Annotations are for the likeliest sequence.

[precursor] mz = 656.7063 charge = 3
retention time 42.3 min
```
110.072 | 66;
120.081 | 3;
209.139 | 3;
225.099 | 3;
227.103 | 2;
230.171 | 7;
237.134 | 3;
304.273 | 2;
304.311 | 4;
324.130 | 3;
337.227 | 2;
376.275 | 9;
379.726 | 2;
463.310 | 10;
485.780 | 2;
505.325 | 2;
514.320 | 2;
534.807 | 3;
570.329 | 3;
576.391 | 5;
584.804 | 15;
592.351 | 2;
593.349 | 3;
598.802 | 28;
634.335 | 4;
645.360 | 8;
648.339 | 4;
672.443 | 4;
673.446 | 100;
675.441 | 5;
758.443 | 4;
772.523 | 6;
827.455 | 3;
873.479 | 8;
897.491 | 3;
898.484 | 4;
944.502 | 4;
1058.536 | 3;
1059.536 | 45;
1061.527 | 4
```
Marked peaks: 110.072 [immonium H], 209.139 [internal HV-CO], 230.171 [cleaved tag], 237.134 [internal HV], 324.130 [internal ADH], 337.227 [y4++], 376.275 [y1], 463.310 [y2], 514.320 [b3], 576.391 [y3], 598.802 [b9++], 645.360 [b4], 648.339 [b10++], 673.446 [y4], 758.443 [b5], 772.523 [y5], 873.479 [b6], 944.502 [b7], 1059.536 [b8]
Possible sequences:
1) [TMT6plex]-AVNMLDADHVPLSK[TMT6plex] (99%)
PTMs: a TMT 6/10/11-plex tag on the N-terminus and a TMT 6/10/11-plex tag on K14 | Mass error: +2.8 ppm | Explained intensity: 81% | Protein: Plakophilin-2 (Pkp2, F1M7L9) | Position in protein: 325-338 | Order not fixed by the main ion series: A1-N3

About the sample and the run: The origin of the sample is Rattus norvegicus. Digestion: trypsin. Mass spectrometer: Q Exactive HF. Fragmentation method: HCD.